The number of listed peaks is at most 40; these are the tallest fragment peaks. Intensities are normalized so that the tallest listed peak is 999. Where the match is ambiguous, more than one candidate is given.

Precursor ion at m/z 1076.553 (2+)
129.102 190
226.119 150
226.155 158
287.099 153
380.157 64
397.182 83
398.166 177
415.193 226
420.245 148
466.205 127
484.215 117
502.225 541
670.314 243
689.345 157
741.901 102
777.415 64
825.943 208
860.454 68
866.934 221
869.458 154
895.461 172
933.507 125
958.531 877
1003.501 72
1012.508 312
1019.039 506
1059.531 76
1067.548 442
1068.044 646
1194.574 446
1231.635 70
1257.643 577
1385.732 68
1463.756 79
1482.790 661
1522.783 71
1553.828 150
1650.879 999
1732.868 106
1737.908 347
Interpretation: DGNKSPAPKPSDLRPGDVSSK - 0.99
Modifications: none; Theoretical neutral mass: 2151.0920 Da; Backbone bonds with an ion: 12 of 20; Protein's organism: Homo sapiens; Measured neutral mass: 2151.091 Da; Order not fixed by the main ion series: G2-N3, P10-D12, L13-R14, P15-D17, V18-S20
Ions assigned: {"y4": 420.245, "y7 +PGD": 689.345, "y9 +LR": 958.531, "y12 +PSD": 1257.643, "y13 +K": 1385.732, "y14 +P": 1482.790, "y14 2+": 741.901, "y15 +A": 1553.828, "y15 2+": 777.415, "y16 +P": 1650.879, "y16 2+": 825.943, "y17 +S": 1737.908, "y17 2+": 869.458, "y18 2+ +K": 933.507, "y20 2+ +GN": 1019.039, "b3 +DGN": 287.099, "b4 +K": 415.193, "b5 +S": 502.225, "b7 +PA": 670.314, "b9 +PK": 895.461, "b12 +PSD": 1194.574, "b14 +LR": 1463.756, "b17 +PGD": 1732.868, "b17 2+": 866.934, "b20 2+ +VSS": 1003.501, "y1-H2O": 129.102, "y17-H2O 2+": 860.454, "b4-H2O": 397.182, "b4-NH3": 398.166, "b5-H2O": 484.215, "parent-H2O 2+": 1067.548, "parent-NH3 2+": 1068.044, "int. PK": 226.155}

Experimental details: Material from Homo sapiens was analysed. Fragmentation was done with HCD.